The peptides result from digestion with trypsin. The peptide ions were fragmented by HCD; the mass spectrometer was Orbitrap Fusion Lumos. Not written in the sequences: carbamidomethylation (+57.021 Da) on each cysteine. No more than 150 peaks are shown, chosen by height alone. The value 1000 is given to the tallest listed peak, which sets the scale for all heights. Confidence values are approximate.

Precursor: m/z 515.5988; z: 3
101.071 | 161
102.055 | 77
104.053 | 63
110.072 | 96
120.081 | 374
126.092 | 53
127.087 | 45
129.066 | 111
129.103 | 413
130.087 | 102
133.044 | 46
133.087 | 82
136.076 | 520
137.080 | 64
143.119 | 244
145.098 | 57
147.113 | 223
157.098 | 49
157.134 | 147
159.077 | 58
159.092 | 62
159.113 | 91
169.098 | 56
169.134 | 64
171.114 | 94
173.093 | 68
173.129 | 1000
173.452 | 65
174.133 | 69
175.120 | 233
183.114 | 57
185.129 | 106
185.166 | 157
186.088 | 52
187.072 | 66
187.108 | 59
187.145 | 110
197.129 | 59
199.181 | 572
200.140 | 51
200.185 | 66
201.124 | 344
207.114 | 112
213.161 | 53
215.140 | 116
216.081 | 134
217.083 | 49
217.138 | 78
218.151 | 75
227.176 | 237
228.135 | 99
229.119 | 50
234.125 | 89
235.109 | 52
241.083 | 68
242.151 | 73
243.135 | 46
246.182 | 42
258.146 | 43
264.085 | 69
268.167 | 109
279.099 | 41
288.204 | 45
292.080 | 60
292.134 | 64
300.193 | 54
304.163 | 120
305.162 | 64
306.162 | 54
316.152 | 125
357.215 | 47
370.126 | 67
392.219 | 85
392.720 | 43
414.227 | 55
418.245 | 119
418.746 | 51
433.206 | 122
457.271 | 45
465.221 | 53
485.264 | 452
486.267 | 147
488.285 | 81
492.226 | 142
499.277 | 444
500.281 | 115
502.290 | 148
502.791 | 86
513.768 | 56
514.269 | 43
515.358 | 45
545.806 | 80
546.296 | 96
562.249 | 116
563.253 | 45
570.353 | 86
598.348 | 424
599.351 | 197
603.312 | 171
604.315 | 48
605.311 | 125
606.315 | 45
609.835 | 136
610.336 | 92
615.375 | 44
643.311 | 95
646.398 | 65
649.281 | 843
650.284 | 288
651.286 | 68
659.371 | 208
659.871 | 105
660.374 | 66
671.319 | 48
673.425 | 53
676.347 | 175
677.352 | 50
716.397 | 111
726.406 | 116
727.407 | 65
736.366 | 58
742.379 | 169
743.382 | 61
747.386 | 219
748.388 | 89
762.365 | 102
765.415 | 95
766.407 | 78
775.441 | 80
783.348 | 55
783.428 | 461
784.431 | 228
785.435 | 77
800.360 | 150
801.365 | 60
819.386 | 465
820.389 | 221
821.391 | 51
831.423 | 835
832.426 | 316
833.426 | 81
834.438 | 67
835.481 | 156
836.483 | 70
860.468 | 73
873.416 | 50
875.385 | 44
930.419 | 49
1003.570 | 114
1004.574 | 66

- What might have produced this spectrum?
  RWAALQGISEEER
Match probability: 99%

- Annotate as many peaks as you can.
  - 175.120: y1
- 304.163: y2
- 433.206: y3
- 562.249: y4
- 649.281: y5
- 762.365: y6
- 819.386: y7
- 414.227: b3
- 485.264: b4
- 243.135: b4 2+
- 598.348: b5
- 726.406: b6
- 783.428: b7
- 392.219: b7 2+
- 930.419: y8-NH3
- 465.221: y8-H2O 2+
- 765.415: b7-H2O
- 766.407: b7-NH3
- 457.271: a4
- 570.353: a5
- 258.146: internal GIS
- 101.071: immonium Q
- 102.055: immonium E
- 159.092: immonium W
- 392.720: b7 2+ 13C
- 486.267: b4 13C
- 563.253: y4 13C
- 599.351: b5 13C
- 650.284: y5 13C
- 651.286: y5 13C2
- 727.407: b6 13C
- 784.431: b7 13C
- 785.435: b7 13C2
- 820.389: y7 13C
- 821.391: y7 13C2

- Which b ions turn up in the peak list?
  b3, b4, b5, b6 and b7.